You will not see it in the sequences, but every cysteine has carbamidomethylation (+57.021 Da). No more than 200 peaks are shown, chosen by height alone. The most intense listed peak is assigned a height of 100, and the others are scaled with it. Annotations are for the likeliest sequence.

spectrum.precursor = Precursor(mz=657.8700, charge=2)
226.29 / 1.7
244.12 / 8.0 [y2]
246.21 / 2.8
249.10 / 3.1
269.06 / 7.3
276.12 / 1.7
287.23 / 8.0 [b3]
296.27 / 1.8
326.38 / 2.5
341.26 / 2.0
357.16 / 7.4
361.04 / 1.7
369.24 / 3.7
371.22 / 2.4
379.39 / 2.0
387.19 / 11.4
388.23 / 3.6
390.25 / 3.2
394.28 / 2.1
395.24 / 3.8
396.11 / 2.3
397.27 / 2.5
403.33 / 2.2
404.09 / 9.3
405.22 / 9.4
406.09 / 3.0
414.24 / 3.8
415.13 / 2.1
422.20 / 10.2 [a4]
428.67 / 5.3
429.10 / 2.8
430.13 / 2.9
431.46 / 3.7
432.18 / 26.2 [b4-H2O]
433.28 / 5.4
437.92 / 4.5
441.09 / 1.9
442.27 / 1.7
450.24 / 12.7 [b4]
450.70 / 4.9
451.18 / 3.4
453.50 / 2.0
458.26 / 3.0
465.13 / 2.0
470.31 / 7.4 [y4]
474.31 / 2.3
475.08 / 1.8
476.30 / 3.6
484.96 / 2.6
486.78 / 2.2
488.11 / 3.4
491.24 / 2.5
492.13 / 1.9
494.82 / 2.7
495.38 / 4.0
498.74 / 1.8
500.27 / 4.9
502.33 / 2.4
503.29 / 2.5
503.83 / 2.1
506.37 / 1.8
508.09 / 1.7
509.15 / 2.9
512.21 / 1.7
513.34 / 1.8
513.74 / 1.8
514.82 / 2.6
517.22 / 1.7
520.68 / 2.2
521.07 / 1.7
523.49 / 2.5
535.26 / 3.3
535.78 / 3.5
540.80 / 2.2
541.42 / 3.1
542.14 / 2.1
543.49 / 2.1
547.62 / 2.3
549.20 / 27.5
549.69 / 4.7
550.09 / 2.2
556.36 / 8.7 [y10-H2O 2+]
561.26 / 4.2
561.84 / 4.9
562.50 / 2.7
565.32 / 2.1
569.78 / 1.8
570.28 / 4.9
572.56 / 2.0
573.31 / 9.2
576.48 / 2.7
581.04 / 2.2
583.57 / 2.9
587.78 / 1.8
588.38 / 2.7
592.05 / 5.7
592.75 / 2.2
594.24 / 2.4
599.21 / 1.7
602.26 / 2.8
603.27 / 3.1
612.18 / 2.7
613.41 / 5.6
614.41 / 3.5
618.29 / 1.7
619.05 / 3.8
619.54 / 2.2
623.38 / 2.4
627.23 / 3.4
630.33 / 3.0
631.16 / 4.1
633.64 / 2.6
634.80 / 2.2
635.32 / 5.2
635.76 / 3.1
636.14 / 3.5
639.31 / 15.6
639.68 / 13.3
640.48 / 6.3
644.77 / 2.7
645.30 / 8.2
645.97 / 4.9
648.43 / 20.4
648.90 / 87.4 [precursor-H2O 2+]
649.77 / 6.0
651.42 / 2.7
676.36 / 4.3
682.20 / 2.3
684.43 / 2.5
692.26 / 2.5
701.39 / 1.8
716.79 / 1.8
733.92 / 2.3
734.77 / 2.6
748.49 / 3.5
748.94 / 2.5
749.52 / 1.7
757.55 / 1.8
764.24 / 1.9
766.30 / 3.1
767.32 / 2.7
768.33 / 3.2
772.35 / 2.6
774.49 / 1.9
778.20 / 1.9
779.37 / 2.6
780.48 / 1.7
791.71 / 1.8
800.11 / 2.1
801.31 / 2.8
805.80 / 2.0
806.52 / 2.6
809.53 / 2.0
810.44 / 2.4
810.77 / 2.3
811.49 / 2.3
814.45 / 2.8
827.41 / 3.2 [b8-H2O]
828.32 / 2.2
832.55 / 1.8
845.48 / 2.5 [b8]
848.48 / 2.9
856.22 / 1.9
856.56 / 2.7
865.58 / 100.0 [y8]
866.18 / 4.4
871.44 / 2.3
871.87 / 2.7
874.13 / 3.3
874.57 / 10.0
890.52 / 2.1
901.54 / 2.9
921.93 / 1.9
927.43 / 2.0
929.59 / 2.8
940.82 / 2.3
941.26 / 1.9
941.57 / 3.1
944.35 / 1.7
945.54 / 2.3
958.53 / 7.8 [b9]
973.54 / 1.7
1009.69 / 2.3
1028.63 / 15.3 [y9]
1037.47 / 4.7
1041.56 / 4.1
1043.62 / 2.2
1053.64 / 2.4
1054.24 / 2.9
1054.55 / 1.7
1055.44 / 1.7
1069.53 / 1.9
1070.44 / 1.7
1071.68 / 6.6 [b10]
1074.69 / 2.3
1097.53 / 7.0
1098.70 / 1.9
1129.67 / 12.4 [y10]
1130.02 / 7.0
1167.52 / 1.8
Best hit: ANTYPNAIILPK
Reliability: confident, 99%
Modified residues: none
Molecular formula: C61H99N15O17
Calculated mass: 1313.7343 Da
Error: -6.8 ppm
Intensity explained: 34%
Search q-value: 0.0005
Protein: FACT complex subunit (AB1Y20_007226, A0AB34IUC8)
Protein's organism: Prymnesium parvum
Residues whose order the peaks leave open: A1-N2, P5-I8, P11-K12

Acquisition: The sample analysed here came from Prymnesium parvum. Sample conditions: strain: 12B1; material: lyophilized cell pellet; extract: tryptic peptides (urea/SDS lysate). Cleaved with trypsin. Instrument used: Orbitrap Fusion. Fragmentation used: CID. Low-resolution MS/MS; allow 0.5 m/z on fragment masses.